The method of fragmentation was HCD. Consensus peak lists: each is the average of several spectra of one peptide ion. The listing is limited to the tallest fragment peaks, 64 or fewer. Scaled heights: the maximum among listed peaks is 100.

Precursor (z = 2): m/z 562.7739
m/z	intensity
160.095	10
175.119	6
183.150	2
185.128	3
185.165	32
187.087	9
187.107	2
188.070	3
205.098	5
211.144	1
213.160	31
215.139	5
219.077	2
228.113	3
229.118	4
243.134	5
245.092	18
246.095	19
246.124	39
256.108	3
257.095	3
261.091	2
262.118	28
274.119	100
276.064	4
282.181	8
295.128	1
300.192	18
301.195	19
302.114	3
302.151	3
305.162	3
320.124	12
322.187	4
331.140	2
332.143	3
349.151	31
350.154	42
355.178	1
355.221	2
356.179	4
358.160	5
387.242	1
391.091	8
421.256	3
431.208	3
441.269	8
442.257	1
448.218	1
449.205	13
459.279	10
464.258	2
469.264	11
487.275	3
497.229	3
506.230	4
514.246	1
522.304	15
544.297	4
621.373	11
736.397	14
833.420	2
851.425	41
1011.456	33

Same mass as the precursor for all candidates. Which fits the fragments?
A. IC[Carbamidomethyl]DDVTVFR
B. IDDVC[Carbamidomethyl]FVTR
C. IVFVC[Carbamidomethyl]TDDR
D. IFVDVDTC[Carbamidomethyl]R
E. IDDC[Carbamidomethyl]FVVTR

Pick A, IC[Carbamidomethyl]DDVTVFR.

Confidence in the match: 0.99
Fragment matches: 175.119 y1; 322.187 y2; 421.256 y3; 522.304 y4; 621.373 y5; 736.397 y6; 851.425 y7; 1011.456 y8; 506.230 y8^2+; 274.119 b2; 305.162 y2-NH3; 833.420 y7-H2O; 497.229 y8-H2O^2+; 256.108 b2-H2O; 246.124 a2; 276.064 int(C[Carbamidomethyl]D); 282.181 int(VTV-H2O); 300.192 int(VTV); 391.091 int(C[Carbamidomethyl]DD)